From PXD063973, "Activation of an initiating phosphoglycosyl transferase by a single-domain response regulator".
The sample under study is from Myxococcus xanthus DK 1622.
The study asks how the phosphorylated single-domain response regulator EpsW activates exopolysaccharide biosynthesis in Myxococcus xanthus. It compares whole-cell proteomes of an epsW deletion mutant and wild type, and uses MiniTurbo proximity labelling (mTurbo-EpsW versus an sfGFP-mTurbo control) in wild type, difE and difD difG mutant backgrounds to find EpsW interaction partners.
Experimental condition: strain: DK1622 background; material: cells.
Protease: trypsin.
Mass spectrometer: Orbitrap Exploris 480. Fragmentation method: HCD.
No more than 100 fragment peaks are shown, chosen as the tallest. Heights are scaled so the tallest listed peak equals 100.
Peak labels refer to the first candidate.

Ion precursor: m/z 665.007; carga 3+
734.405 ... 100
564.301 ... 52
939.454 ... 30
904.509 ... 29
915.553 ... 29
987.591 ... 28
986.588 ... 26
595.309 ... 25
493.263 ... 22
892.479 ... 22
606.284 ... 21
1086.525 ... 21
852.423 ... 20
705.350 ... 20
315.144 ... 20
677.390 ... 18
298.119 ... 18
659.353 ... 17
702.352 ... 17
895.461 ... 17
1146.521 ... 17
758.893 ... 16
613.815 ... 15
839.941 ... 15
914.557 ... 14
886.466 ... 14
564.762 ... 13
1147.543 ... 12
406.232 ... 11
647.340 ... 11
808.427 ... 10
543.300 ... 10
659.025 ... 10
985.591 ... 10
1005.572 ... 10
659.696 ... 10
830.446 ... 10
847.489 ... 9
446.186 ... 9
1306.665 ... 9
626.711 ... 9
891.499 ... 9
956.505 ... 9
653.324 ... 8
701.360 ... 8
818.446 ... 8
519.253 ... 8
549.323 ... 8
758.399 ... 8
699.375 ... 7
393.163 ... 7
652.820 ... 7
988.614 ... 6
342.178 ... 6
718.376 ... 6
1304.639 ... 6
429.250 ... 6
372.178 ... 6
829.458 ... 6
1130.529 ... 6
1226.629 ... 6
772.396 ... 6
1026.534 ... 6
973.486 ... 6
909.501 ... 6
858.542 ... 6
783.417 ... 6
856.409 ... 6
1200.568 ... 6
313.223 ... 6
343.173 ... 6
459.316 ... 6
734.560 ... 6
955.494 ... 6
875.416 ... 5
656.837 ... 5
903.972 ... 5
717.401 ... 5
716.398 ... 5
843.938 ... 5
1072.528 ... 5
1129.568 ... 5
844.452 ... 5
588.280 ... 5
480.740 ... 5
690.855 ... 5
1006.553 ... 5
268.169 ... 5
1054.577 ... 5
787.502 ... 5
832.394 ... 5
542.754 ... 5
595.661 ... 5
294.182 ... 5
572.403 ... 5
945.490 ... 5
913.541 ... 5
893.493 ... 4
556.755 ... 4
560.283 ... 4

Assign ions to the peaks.
406.23 is y_4 | 493.26 is y_5 +S | 564.30 is y_6 +A | 677.39 is y_7 +L | 734.41 is y_8 +G | 847.49 is y_9 +L | 904.51 is y_10 +G | 1005.57 is y_11 +T | 1306.67 is y_14 +DDA | 839.94 is y_17^2 +MLK | 903.97 is y_18^2 +Q | 315.14 is b_2 +WQ | 446.19 is b_3 +M | 1146.52 is b_10 | 716.40 is y_8-18 | 895.46 is y_18-17^2 | 298.12 is b_2-17 | 564.76 is b_10-18^2

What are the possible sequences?
WQMLKDDATGLGLASSATK, confident, 99%

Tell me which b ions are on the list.
b2, b3 and b10.

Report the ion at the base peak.
m/z 734.405 is identified as y_8, representing the last 8 residues (GLASSATK), charge 1+.

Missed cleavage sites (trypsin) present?
Missed after K5; count 1.

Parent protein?
Uncharacterized protein (MXAN_3457, Q1D6R9), residues 175 to 193.